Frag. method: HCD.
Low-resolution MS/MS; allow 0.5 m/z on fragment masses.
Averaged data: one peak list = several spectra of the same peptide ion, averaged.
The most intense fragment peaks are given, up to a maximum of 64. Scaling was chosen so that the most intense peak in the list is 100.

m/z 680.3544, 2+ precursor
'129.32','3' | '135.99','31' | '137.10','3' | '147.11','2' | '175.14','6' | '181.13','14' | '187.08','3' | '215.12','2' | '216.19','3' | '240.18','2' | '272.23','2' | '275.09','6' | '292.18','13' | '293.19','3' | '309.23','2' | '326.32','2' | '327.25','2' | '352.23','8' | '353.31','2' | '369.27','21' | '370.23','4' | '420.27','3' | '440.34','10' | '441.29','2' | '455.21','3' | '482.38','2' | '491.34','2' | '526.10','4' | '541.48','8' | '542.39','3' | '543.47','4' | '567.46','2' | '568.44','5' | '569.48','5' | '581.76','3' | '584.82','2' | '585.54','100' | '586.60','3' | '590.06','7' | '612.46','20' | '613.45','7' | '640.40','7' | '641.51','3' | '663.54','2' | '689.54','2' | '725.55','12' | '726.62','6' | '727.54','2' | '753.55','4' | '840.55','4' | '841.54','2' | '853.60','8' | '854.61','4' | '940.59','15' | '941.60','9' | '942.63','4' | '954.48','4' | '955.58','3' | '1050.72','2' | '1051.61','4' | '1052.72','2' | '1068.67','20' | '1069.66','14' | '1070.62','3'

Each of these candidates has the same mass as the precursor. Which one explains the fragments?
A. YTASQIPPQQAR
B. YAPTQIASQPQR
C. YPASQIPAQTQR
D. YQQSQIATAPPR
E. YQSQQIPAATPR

Option D, YQQSQIATAPPR. Looking at matched b and y ions, we get 1 for A, 1 for B, 2 for C, 12 for D and 8 for E.

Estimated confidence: 99%
Peaks accounted for: y1 = 175.14, y2 = 272.23, b2-NH3 = 275.09, b2 = 292.18, y3-NH3 = 352.23, y3-NH3 M+1 = 353.31, y3 = 369.27, y3 M+1 = 370.23, b3 = 420.27, y4 = 440.34, y4 M+1 = 441.29, y5 = 541.48, y5 M+1 = 542.39, y6 = 612.46, y6 M+1 = 613.45, y7 = 725.55, y7 M+1 = 726.62, y8 = 853.60, y8 M+1 = 854.61, y9 = 940.59, y9 M+1 = 941.60, y10-H2O = 1050.72, y10-NH3 = 1051.61, y10-NH3 M+1 = 1052.72, y10 = 1068.67, y10 M+1 = 1069.66